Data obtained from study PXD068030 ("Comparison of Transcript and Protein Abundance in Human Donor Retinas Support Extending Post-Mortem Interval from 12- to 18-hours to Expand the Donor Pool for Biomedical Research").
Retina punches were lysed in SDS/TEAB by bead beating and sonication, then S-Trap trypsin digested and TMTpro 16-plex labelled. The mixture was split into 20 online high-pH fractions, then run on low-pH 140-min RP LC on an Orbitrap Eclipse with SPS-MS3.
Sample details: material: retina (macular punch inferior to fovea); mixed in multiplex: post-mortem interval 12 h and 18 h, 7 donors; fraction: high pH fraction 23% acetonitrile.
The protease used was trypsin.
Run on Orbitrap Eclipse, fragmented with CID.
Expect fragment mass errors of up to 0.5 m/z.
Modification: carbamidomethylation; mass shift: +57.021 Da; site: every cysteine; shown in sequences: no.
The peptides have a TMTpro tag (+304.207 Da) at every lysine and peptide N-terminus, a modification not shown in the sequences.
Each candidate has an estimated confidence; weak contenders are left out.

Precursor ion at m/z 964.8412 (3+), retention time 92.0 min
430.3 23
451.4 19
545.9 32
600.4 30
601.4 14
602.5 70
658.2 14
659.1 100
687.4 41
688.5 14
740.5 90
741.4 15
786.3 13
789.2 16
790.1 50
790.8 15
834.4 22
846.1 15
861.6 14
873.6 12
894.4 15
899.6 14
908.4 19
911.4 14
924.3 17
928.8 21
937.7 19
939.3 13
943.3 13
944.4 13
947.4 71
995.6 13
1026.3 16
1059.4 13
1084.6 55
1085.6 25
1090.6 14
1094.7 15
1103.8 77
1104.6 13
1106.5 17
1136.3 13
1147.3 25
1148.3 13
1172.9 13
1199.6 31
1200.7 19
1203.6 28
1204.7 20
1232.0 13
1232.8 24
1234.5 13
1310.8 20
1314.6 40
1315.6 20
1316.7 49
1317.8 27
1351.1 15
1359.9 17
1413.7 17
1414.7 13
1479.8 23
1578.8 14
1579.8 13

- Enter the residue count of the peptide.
  Its length is 24 residues.

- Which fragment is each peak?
  430.3	y4
600.4	y6 +GI
687.4	y7 +S
873.6	y8 +W
1084.6	y10 +PN
1199.6	y11 +D
1314.6	y12 +D
1413.7	y13 +V
789.2	y14^2 +Y
861.6	b5
1090.6	b8 +TAG
545.9	b8^2
1203.6	b9 +L
602.5	b9^2
1316.7	b10 +L
659.1	b10^2
1479.8	b11 +Y
740.5	b11^2
1578.8	b12 +V
790.1	b12^2
1103.8	b17^2
1147.3	b18^2 +S
1232.0	b20^2 +GI
1359.9	b23^2 +GVV
1094.7	b17-H2O^2
601.4	y6 iso1
688.5	y7 iso1
1085.6	y10 iso1
1200.7	y11 iso1
1204.7	b9 iso1
1315.6	y12 iso1
1317.8	b10 iso1
1414.7	y13 iso1
1579.8	b12 iso1

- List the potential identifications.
  1. QEVEATAGLLYVDDPNWSGIGVVR (99%)

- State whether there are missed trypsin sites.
  No missed cleavages.

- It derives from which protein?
  Pyridoxal-dependent decarboxylase domain-containing protein 1 (PDXDC1, Q6P996), residues 501 to 524.